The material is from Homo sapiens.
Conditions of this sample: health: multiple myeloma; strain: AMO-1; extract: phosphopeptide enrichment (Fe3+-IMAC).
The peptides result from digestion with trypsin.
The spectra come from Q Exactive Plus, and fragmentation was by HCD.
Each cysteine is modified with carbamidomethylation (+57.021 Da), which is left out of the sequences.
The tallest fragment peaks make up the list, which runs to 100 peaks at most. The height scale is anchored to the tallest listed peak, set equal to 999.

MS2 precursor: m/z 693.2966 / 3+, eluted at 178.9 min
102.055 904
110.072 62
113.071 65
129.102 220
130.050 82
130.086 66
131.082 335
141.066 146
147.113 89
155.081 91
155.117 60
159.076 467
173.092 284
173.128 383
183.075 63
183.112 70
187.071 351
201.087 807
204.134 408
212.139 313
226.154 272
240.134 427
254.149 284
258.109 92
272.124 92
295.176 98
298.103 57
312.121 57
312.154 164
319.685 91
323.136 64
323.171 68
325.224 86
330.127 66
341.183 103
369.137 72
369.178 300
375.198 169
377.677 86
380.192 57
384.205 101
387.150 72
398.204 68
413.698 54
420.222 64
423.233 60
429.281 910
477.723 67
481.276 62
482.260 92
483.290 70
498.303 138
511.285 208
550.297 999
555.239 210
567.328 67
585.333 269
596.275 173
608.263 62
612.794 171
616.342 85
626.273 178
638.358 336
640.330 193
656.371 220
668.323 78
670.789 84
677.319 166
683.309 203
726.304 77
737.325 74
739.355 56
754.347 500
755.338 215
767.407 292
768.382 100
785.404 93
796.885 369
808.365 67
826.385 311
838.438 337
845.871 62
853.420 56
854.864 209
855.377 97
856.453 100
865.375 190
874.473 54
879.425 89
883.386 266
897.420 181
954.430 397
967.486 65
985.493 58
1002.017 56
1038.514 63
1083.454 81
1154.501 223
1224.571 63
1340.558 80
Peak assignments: [(147.113, "y1"), (204.134, "y2"), (429.281, "y4"), (596.275, "y5"), (683.309, "y6"), (754.347, "y7"), (377.677, "y7++"), (883.386, "y8"), (954.430, "y9"), (477.723, "y9++"), (1083.454, "y10"), (1154.501, "y11"), (1340.558, "y13"), (670.789, "y13++"), (159.076, "b2"), (129.102, "y1-H2O"), (130.086, "y1-NH3"), (498.303, "y5-H3PO4"), (585.333, "y6-H3PO4"), (656.371, "y7-H3PO4"), (737.325, "y7-NH3"), (785.404, "y8-H3PO4"), (865.375, "y8-H2O"), (856.453, "y9-H3PO4"), (985.493, "y10-H3PO4"), (726.304, "y14-H2O++"), (854.864, "y17-H3PO4++"), (141.066, "b2-H2O"), (254.149, "b3-H2O"), (398.204, "b5-H3PO4"), (511.285, "b6-H3PO4"), (640.330, "b7-H3PO4"), (826.385, "b9-H3PO4"), (897.420, "b10-H3PO4"), (131.082, "a2"), (258.109, "int(GEA)"), (272.124, "int(AEA)"), (312.121, "int(EAE-H2O)"), (330.127, "int(EAE)"), (387.150, "int(EGEA)"), (102.055, "immonium E")]
Leading candidate: ASLGS[Phospho]LEGEAEAEASS[Phospho]PKGK [0.98]
Calculated monoisotopic mass: 2076.8654 Da
Error: +1.2 ppm
Matched intensity: 48%
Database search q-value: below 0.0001
Organism: Homo sapiens
Measured neutral mass: 2076.868 Da